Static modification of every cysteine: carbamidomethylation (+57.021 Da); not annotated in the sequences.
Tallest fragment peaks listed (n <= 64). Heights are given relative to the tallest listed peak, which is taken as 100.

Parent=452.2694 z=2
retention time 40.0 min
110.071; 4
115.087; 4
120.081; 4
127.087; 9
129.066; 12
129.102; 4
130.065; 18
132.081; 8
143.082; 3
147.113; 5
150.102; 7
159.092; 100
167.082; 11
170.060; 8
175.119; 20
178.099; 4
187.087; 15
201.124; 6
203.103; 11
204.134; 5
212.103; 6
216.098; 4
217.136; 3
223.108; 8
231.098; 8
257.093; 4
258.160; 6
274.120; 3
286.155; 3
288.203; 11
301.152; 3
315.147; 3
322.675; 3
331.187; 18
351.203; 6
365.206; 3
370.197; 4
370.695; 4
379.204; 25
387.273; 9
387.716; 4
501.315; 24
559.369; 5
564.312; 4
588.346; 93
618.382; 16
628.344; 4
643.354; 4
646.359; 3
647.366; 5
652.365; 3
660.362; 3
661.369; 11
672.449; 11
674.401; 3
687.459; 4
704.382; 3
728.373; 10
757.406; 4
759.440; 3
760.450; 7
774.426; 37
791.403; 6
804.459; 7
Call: VWSTALVK, probability 90%
Mods: none
Error: +1.9 ppm
Intensity explained: 21%
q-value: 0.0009
Order not shown by the fragments: S3-V7
Labelled peaks:
ion	m/z
y1-H2O	129.102
y1	147.113
W immonium	159.092
a2	258.160
b2	286.155
y6	618.382
y7	804.459

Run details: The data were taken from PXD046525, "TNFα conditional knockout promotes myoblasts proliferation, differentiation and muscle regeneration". Sample source (organism): Mus musculus. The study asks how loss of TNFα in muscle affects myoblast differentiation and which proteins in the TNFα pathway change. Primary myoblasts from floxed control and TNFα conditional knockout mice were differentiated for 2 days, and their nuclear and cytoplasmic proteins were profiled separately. Sample conditions: material: primary myoblasts; genotype: floxed control (Tnf flox); time: 2 days differentiation; extract: cytoplasmic protein fraction. Digestion: trypsin. Instrument used: Orbitrap Exploris 480. Fragmentation used: HCD.